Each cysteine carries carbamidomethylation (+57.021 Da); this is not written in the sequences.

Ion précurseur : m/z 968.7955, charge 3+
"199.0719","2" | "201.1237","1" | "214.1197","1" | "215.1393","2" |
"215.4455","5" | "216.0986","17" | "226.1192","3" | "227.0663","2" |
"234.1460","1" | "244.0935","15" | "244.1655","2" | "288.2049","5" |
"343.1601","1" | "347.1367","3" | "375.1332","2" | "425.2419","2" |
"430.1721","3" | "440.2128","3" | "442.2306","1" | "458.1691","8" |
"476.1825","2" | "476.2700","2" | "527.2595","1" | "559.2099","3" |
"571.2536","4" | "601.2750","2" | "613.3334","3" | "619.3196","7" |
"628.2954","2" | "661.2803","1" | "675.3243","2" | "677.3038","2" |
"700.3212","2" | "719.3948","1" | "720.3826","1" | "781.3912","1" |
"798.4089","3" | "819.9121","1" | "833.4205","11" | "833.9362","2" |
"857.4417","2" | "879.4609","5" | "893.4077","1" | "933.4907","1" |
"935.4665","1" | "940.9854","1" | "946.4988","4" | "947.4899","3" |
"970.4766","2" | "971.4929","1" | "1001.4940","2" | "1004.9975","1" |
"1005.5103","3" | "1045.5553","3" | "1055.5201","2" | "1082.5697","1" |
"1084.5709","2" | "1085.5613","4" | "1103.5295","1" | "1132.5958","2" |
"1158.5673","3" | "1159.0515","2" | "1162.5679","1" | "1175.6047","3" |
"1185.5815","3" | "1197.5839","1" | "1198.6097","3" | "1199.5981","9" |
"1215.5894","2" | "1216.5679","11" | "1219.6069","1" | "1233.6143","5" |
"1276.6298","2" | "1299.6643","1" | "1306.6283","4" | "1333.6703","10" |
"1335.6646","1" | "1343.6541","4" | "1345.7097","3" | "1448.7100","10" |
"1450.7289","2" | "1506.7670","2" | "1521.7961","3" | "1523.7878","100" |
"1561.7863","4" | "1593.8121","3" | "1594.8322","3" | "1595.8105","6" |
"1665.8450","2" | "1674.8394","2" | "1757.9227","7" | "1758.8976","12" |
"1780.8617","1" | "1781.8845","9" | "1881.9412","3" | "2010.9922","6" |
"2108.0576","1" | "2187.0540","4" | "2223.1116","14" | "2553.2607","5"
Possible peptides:
* DQMTIEWNEPVIDGGSSVIGYHLESK: confident, 99%
Monoisotopic mass: 2903.3647 Da | Explained intensity: 30% | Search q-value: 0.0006 | Source protein: Titin isoform X1 (ttn.1, A0AC58GHJ4) | Protein's organism: Danio rerio
Fragment assignments: a2 = 216.0986, b2 = 244.0935, y7 = 833.4205, y14 = 1448.7100, y13 = 1333.6703, b4-H2O = 458.1691, y17 = 1757.9227, y17++ = 879.4609, y8 = 946.4988, b5-H2O = 571.2536, y20 = 2187.0540, y15 = 1561.7863, a3 = 347.1367, y5 = 613.3334, internal-EWN = 430.1721, y9 = 1045.5553, y21++ = 1158.5673, internal-NEPV = 440.2128, b4 = 476.1825, b3 = 375.1332, internal-PVID = 425.2419, y10 = 1132.5958, y4 = 476.2700, y12 = 1276.6298, b2-NH3 = 227.0663, y18-NH3++ = 935.4665, y15++ = 781.3912, internal-IDGG = 343.1601, y2 = 234.1460

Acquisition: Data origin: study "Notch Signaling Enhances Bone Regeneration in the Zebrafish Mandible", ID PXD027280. The biological material was derived from Danio rerio. Conditions of this sample: material: regenerating mandible tissue. Proteolysis: trypsin. What were the spectra measured on? Q Exactive HF. The peak lists were processed by MaxQuant, which moves fragments of known charge to their 1+ m/z.